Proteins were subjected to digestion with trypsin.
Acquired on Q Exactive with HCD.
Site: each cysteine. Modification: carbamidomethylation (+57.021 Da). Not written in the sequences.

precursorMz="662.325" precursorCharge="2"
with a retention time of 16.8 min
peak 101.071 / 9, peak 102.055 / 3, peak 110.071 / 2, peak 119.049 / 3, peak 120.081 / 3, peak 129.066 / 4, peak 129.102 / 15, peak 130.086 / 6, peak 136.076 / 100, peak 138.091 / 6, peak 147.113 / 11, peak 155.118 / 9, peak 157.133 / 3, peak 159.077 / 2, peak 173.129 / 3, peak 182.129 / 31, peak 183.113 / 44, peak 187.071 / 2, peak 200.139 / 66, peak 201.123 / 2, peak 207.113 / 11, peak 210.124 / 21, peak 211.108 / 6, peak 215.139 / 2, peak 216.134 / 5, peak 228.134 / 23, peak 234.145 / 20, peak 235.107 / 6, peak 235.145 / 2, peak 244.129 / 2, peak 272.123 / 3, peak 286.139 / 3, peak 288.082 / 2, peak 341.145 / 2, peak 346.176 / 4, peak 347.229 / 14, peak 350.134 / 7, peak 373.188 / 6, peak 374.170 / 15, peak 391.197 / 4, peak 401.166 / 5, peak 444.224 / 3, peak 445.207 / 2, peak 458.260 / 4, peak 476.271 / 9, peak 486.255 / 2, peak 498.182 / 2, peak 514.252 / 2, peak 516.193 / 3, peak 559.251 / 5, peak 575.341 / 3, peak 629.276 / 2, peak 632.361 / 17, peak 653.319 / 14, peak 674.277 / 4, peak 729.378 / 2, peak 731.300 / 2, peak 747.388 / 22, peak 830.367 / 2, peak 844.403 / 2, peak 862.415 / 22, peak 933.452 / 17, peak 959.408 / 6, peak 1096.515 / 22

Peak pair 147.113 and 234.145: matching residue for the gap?
Taking the difference yields 87.032, in agreement with serine (S), residue mass 87.032.

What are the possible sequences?
QVYADN(deam)GVELSK (99%)

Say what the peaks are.
y1: 147.113
y2: 234.145
y3: 347.229
y4: 476.271
y5: 575.341
y6: 632.361
y7: 747.388
y8: 862.415
y9: 933.452
y10: 1096.515
b2: 228.134
b3: 391.197
y1-H2O: 129.102
y1-NH3: 130.086
y2-H2O: 216.134
y4-H2O: 458.260
y7-H2O: 729.378
y8-H2O: 844.403
b2-H2O: 210.124
b2-NH3: 211.108
b3-H2O: 373.188
b3-NH3: 374.170
b4-H2O: 444.224
b4-NH3: 445.207
b5-H2O: 559.251
b6-H2O: 674.277
b7-H2O: 731.300
b8-H2O: 830.367
b9-H2O: 959.408
a1: 101.071
a2: 200.139
precursor-H2O^2: 653.319
int. AD-CO: 159.077
int. LS-CO: 173.129
int. LS-H2O: 183.113
int. AD: 187.071
int. LS: 201.123
int. YA-CO: 207.113
int. YA: 235.107
int. N(deam)GV: 272.123
int. GVE: 286.139
int. DN(deam)G: 288.082
int. YAD: 350.134
int. N(deam)GVE: 401.166
imm E: 102.055
imm Y: 136.076

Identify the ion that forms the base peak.
m/z 136.076 = imm Y; the immonium ion of tyrosine.

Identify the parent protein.
Carbohydrate binding family 25 (Cthe_3163, A3DK79, Acetivibrio thermocellus), residues 6 to 17.

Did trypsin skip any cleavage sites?
Missed sites: 0.

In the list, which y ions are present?
y1, y2, y3, y4, y5, y6, y7, y8, y9 and y10.